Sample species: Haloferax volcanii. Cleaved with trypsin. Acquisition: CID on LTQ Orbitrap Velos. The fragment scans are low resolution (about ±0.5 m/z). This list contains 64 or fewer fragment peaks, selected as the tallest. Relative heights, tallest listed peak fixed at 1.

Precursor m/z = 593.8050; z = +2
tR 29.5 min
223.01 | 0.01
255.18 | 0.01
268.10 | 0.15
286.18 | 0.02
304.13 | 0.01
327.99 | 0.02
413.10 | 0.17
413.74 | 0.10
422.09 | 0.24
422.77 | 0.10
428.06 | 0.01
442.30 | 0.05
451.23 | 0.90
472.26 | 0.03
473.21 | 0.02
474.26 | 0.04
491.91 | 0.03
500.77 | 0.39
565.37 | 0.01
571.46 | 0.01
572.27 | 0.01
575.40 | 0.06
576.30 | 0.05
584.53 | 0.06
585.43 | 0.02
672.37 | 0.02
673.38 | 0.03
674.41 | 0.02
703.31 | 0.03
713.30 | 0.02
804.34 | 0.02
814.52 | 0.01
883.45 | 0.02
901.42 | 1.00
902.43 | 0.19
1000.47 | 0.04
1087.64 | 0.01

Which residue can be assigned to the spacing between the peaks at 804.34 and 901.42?
The peaks are 97.08 apart, matching proline (P) with residue mass 97.05.

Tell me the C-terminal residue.
R, that is, arginine.

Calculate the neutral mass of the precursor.
Multiplying (m/z − 1.00728) by 2 gives a neutral mass of 1185.595 Da.

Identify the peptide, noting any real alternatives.
VSVPTNDGIER
Confidence in the match: high, 99%
Alternative assignments: -

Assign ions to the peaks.
b3-18 = 268.10; y2 = 304.13; y8^2+ = 451.23; y4 = 474.26; y9-18^2+ = 491.91; y9^2+ = 500.77; y6 = 703.31; b7 = 713.30; y7 = 804.34; y8 = 901.42; y8 M+1 = 902.43; y9 = 1000.47